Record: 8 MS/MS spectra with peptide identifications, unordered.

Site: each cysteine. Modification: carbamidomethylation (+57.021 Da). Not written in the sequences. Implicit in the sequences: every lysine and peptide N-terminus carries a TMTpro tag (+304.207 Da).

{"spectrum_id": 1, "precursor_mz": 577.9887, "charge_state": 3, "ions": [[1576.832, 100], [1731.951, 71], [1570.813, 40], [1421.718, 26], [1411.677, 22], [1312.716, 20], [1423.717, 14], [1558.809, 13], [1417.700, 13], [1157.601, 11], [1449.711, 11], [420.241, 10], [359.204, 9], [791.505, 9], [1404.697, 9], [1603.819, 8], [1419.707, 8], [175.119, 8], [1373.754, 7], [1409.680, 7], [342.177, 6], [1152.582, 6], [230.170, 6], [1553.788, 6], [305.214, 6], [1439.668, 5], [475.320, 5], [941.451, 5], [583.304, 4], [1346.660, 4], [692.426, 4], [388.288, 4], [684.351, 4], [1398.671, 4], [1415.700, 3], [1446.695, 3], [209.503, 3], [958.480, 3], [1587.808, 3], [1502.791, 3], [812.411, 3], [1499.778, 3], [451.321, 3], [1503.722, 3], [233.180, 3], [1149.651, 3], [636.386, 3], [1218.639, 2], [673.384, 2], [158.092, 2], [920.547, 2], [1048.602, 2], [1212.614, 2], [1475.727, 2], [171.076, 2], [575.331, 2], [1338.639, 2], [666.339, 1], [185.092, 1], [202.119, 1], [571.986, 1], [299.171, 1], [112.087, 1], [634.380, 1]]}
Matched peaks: [(175.119, "y1"), (359.204, "y3"), (791.505, "y4"), (920.547, "y5"), (1048.602, "y6"), (1149.651, "y7"), (575.331, "y7²⁺"), (1312.716, "y8"), (420.241, "b1"), (583.304, "b2"), (684.351, "b3"), (812.411, "b4"), (941.451, "b5"), (1373.754, "b6"), (158.092, "y1-NH3"), (342.177, "y3-NH3"), (666.339, "b3-H2O"), (571.986, "prec-H2O³⁺"), (1731.951, "prec"), (112.087, "R-NH3 immonium"), (305.214, "cleaved tag")]
Peptide: DYTQEKPSR 99%
Theoretical neutral mass: 1730.9448 Da | Backbone bonds with an ion: 7 of 8 | Measured neutral mass: 1730.944 Da

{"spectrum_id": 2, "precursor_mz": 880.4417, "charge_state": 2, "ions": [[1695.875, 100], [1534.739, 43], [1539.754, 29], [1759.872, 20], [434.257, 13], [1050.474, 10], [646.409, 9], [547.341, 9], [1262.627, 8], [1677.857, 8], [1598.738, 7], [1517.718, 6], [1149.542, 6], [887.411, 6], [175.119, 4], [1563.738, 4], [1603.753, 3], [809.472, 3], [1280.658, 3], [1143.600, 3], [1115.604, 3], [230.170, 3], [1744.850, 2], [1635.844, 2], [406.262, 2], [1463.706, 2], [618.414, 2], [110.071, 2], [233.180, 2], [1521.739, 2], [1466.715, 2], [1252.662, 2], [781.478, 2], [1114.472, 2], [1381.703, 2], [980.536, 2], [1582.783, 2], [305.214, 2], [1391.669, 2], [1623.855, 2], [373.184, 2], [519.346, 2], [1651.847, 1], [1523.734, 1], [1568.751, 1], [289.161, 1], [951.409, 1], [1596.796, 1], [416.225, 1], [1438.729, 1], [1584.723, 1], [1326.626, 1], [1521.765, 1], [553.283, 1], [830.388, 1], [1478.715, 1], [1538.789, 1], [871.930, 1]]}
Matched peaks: [(175.119, "y1"), (951.409, "y9"), (1114.472, "y10"), (1326.626, "y12"), (434.257, "b1"), (547.341, "b2"), (646.409, "b3"), (809.472, "b4"), (980.536, "b7"), (1143.600, "b8"), (1280.658, "b9"), (1381.703, "b10"), (1438.729, "b11"), (416.225, "y4-CH4SO"), (553.283, "y5-CH4SO"), (830.388, "y8-CH4SO"), (887.411, "y9-CH4SO"), (1050.474, "y10-CH4SO"), (1149.542, "y11-CH4SO"), (1262.627, "y12-CH4SO"), (1521.765, "b12-CH4SO"), (406.262, "a1"), (519.346, "a2"), (618.414, "a3"), (781.478, "a4"), (1115.604, "a8"), (1252.662, "a9"), (871.930, "prec-NH3²⁺"), (1759.872, "prec"), (110.071, "H immonium"), (305.214, "cleaved tag")]
Peptide: ELVYGGGYHTGM(+15.99)R 99%
Theoretical neutral mass: 1758.8684 Da | Backbone bonds with an ion: 10 of 12 | Measured neutral mass: 1758.869 Da

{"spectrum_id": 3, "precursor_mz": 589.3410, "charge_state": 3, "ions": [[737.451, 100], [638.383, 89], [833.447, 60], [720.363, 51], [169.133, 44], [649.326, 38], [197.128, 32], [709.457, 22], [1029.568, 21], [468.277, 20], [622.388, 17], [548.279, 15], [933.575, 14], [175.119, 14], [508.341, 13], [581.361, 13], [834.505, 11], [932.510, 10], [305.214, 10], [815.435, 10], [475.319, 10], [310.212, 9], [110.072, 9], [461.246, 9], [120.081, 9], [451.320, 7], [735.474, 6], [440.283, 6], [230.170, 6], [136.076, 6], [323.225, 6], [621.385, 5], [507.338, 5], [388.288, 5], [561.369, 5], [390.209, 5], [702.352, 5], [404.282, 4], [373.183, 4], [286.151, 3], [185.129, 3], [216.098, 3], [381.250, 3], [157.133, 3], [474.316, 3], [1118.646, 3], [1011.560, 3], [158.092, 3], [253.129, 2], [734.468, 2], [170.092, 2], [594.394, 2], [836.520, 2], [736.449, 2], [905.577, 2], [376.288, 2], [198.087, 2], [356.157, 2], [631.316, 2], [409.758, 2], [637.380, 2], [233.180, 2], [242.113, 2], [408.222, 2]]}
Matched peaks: [(175.119, "y1"), (390.209, "y3"), (461.246, "y4"), (548.279, "y5"), (649.326, "y6"), (720.363, "y7"), (833.447, "y8"), (932.510, "y9"), (1029.568, "y10"), (468.277, "b1"), (581.361, "b2"), (638.383, "b3"), (737.451, "b4"), (834.505, "b5"), (933.575, "b6"), (158.092, "y1-NH3"), (286.151, "y2-NH3"), (373.183, "y3-NH3"), (631.316, "y6-H2O"), (702.352, "y7-H2O"), (815.435, "y8-H2O"), (408.222, "y8-H2O²⁺"), (1011.560, "y10-H2O"), (440.283, "a1"), (709.457, "a4"), (905.577, "a6"), (157.133, "internal LA-CO"), (169.133, "internal VP-CO"), (185.129, "internal LA"), (197.128, "internal VP"), (198.087, "internal SQ-H2O"), (216.098, "internal SQ"), (310.212, "internal PVL"), (381.250, "internal PVLA"), (136.076, "Y immonium"), (305.214, "cleaved tag")]
Peptide: YLGVPVLATSASQR 99%
Theoretical neutral mass: 1765.0059 Da | Backbone bonds with an ion: 12 of 13 | Measured neutral mass: 1765.001 Da

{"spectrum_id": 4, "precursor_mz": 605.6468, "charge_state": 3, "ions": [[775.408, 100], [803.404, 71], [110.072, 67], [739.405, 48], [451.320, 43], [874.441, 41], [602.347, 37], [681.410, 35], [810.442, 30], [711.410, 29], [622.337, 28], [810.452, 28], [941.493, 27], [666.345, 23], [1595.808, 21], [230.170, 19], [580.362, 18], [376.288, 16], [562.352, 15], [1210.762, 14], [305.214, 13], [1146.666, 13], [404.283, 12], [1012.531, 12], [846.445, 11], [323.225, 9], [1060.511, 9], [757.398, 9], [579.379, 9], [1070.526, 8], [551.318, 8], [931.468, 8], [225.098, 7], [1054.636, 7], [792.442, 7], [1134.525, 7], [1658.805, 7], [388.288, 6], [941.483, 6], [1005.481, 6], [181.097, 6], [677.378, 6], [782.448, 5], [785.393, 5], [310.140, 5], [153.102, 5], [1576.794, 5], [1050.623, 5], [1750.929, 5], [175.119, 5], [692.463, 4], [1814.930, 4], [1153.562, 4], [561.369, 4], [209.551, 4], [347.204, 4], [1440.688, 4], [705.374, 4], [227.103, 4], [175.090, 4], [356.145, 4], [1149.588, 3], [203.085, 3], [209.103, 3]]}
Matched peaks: [(451.320, "y1"), (580.362, "y2"), (681.410, "y3"), (810.452, "y4"), (941.493, "y5"), (1012.531, "y6"), (1149.588, "y7"), (404.283, "b1"), (551.318, "b2"), (666.345, "b3"), (803.404, "b4"), (874.441, "b5"), (1005.481, "b6"), (1134.525, "b7"), (562.352, "y2-H2O"), (792.442, "y4-H2O"), (602.347, "b3-CH4SO"), (739.405, "b4-CH4SO"), (785.393, "b4-H2O"), (810.442, "b5-CH4SO"), (941.483, "b6-CH4SO"), (1070.526, "b7-CH4SO"), (376.288, "a1"), (775.408, "a4"), (846.445, "a5"), (1814.930, "prec"), (175.090, "internal AM-CO"), (203.085, "internal AM"), (209.103, "internal HA"), (110.072, "H immonium"), (305.214, "cleaved tag")]
Peptide: VM(+15.99)DHAMETEK 99%
Theoretical neutral mass: 1813.9200 Da | Backbone bonds with an ion: 9 of 9 | Measured neutral mass: 1813.919 Da

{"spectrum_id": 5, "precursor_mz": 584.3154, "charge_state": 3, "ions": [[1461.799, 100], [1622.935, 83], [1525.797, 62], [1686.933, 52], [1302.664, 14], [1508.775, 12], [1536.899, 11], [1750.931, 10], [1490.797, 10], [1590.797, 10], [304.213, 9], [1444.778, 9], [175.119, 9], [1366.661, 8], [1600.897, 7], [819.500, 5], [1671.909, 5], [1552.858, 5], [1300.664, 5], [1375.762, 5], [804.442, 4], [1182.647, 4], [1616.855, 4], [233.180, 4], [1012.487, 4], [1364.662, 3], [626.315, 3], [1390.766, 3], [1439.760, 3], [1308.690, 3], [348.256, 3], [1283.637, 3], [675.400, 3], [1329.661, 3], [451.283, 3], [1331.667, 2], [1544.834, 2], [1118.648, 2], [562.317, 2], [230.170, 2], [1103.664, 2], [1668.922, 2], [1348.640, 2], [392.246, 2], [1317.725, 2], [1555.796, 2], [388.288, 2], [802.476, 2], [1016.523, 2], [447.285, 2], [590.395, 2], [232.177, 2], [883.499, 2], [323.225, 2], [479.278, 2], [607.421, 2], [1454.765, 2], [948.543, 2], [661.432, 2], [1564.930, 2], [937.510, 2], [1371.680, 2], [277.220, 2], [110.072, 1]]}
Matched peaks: [(175.119, "y1"), (607.421, "y2"), (304.213, "y2²⁺"), (883.499, "y4"), (392.246, "b1"), (479.278, "b2"), (626.315, "b3"), (590.395, "y2-NH3"), (819.500, "y4-CH4SO"), (948.543, "y5-CH4SO"), (562.317, "b3-CH4SO"), (675.400, "b4-CH4SO"), (804.442, "b5-CH4SO"), (451.283, "a2"), (1750.931, "prec")]
Peptide: SSM(+15.99)LEM(+15.99)EKR 90%
Theoretical neutral mass: 1749.9250 Da | Backbone bonds with an ion: 6 of 8 | Measured neutral mass: 1749.924 Da

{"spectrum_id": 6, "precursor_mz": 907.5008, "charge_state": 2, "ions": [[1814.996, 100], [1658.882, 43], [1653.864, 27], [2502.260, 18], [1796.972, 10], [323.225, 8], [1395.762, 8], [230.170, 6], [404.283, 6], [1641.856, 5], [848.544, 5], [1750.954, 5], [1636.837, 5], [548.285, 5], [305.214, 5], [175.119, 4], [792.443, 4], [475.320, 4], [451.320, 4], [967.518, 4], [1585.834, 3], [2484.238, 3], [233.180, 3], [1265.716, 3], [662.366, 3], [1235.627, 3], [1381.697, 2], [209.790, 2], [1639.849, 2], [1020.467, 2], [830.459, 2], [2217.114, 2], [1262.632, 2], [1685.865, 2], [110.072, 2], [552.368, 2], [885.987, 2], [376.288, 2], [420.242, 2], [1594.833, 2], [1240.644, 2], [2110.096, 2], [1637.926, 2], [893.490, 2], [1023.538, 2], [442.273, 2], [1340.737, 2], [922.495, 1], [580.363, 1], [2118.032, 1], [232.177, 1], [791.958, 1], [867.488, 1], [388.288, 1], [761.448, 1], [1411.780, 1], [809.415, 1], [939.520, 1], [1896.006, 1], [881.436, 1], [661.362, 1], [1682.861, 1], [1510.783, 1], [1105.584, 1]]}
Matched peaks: [(451.320, "y1"), (552.368, "y2"), (867.488, "y4"), (1265.716, "y7"), (420.242, "b1"), (662.366, "b3"), (1262.632, "b7"), (305.214, "cleaved tag")]
Peptide: DEIREWETK 90%
Theoretical neutral mass: 1812.9867 Da | Backbone bonds with an ion: 6 of 8 | Measured neutral mass: 1812.987 Da

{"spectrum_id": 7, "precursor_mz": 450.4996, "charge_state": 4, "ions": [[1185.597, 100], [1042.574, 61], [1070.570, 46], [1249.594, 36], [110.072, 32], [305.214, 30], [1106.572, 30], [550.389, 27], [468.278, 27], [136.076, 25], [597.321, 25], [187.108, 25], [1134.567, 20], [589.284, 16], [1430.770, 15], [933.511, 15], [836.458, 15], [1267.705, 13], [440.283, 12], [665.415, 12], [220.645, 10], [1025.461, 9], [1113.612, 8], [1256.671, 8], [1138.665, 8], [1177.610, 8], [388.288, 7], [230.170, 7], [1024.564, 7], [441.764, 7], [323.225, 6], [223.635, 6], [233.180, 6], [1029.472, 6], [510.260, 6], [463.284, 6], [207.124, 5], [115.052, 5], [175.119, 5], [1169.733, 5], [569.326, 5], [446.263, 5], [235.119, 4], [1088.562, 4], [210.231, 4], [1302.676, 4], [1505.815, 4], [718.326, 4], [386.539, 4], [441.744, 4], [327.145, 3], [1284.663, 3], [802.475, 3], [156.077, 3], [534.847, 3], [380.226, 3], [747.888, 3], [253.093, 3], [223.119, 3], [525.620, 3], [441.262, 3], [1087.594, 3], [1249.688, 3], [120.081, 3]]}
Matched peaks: [(550.389, "y2"), (665.415, "y3"), (802.475, "y4"), (468.278, "b1"), (597.321, "b2"), (1134.567, "b6"), (1249.594, "b7"), (441.262, "y5-H2O²⁺"), (1138.665, "y7-CH4SO"), (1267.705, "y8-CH4SO"), (836.458, "b4-CH4SO"), (933.511, "b5-CH4SO"), (1070.570, "b6-CH4SO"), (1185.597, "b7-CH4SO"), (1284.663, "b8-CH4SO"), (440.283, "a1"), (569.326, "a2"), (1106.572, "a6"), (110.072, "H immonium"), (136.076, "Y immonium"), (305.214, "cleaved tag")]
Peptide: YEM(+15.99)RPHDVK 99%
Theoretical neutral mass: 1797.9693 Da | Backbone bonds with an ion: 5 of 8 | Measured neutral mass: 1797.969 Da

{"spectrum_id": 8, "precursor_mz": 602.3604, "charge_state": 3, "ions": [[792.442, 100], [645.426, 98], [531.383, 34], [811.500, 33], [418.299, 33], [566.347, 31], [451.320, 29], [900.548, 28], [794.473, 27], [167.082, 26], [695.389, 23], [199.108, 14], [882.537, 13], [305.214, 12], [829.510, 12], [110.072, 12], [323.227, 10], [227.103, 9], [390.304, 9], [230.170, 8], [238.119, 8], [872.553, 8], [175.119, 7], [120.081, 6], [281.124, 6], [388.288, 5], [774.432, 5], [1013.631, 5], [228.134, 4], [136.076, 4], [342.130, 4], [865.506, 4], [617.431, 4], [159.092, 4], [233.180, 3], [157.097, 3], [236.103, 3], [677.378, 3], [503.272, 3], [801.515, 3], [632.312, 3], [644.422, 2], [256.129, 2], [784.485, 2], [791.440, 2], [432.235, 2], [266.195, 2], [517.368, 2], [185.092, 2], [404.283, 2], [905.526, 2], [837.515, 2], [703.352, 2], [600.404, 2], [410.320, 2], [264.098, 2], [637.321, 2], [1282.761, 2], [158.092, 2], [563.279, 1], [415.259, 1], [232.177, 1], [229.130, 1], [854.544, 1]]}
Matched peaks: [(451.320, "y1"), (566.347, "y2"), (695.389, "y3"), (792.442, "y4"), (905.526, "y5"), (418.299, "b1"), (531.383, "b2"), (645.426, "b3"), (829.510, "b5"), (900.548, "b6"), (1013.631, "b7"), (677.378, "y3-H2O"), (774.432, "y4-H2O"), (811.500, "b5-H2O"), (882.537, "b6-H2O"), (390.304, "a1"), (617.431, "a3"), (801.515, "a5"), (872.553, "a6"), (157.097, "internal PS-CO"), (167.082, "internal PS-H2O"), (185.092, "internal PS"), (199.108, "internal PE-CO"), (227.103, "internal PE"), (228.134, "internal LN"), (238.119, "internal PSA-H2O"), (256.129, "internal PSA"), (342.130, "internal PED"), (305.214, "cleaved tag")]
Peptide: ILNPSAIPEDK 99%
Theoretical neutral mass: 1804.0591 Da | Backbone bonds with an ion: 9 of 10 | Measured neutral mass: 1804.059 Da

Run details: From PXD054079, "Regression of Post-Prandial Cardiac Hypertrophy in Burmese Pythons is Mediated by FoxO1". Origin (species): Python bivittatus. Digestion enzyme: trypsin. Instrument of acquisition: Q Exactive HF-X. Processing: isotope clusters collapsed and converted to charge 1; other peaks left as measured.